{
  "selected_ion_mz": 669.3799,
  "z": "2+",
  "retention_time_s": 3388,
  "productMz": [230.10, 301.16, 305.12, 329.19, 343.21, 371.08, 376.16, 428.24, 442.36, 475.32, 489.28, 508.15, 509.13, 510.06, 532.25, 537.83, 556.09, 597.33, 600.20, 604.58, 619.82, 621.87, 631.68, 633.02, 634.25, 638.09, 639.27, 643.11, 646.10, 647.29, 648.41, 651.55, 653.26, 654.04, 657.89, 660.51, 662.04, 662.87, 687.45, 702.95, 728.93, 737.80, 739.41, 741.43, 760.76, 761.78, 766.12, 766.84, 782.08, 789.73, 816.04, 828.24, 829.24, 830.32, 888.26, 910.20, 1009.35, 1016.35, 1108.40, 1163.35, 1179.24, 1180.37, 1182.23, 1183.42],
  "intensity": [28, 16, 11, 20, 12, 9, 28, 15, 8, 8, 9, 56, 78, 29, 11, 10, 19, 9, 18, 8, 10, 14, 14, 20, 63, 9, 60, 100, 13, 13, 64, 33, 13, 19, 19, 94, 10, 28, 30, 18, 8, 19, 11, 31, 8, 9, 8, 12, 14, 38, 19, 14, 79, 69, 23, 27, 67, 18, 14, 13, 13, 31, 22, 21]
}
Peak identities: 660.51 parent-H2O(2+), 1009.35 y_8, 741.43 b_5, 910.20 y_7, 888.26 b_6, 329.19 b_1, 556.09 b_3, 1016.35 b_7, 301.16 a_1, 428.24 b_2, 782.08 y_6, 653.26 b_4-NH3, 1163.35 b_8, 305.12 y_2-NH3, 597.33 y_4
Putative peptide: [TMT6plex]-VVQNAFQFR, probability 99%
Elemental formula: C59[13C]4H97N16[15N]O15
Mass error: -0.2 ppm
Bonds covered: 7 of 8
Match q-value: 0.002
From protein: Dimethyladenosine transferase 1, mitochondrial (Tfb1m, Q8JZM0)
Location: 248-256
Protein's organism: Mus musculus

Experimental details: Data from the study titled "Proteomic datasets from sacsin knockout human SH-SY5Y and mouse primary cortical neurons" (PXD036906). Source species: Mus musculus. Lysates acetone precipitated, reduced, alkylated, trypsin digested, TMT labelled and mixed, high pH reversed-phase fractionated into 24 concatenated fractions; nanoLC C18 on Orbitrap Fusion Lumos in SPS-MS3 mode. Protein digestion was performed with trypsin. Fragmentation = CID. MS2 resolution: low (0.5 m/z tolerance).